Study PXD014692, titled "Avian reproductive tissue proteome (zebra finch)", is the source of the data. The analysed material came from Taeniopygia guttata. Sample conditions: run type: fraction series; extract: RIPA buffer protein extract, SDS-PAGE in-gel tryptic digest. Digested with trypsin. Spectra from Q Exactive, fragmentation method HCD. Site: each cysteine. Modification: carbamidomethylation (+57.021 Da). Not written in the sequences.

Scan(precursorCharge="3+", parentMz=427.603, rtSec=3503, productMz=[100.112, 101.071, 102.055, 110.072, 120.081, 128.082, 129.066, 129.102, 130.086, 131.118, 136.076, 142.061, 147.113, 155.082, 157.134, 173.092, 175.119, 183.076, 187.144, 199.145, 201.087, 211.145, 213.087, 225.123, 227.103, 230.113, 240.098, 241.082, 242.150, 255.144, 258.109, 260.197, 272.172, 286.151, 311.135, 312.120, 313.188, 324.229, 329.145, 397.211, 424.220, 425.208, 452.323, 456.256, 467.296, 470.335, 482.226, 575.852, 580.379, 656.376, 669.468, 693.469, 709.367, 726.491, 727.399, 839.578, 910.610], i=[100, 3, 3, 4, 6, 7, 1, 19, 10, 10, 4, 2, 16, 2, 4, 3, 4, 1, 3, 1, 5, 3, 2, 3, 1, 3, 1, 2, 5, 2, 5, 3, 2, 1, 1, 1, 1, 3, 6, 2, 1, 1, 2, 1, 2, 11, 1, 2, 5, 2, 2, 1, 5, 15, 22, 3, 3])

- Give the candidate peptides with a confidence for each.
  IQEAIGAKPLIK
Match confidence: high

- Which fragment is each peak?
  101.071 [imm(Q)], 102.055 [imm(E)], 129.102 [y1-H2O+], 130.086 [y1-NH3+], 147.113 [y1+], 187.144 [y3++], 225.123 [b2-NH3+], 242.150 [b2+], 260.197 [y2+], 311.135 [int(QEA-H2O)], 313.188 [int(AIGA)], 324.229 [int(PLI)], 329.145 [int(QEA)], 424.220 [b4-H2O+], 425.208 [b4-NH3+], 452.323 [y4-H2O+], 470.335 [y4+], 575.852 [y11-NH3++], 669.468 [y6+], 726.491 [y7+], 839.578 [y8+], 910.610 [y9+]

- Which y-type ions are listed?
  y1, y2, y3, y4, y6, y7, y8 and y9.

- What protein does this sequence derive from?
  Cathepsin D (CTSD, A0A674HIU5), residues 297 to 308.

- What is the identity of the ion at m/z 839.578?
  The ion at m/z 839.578 is y8+, corresponding to the last 8 residues (IGAKPLIK), charge 1+.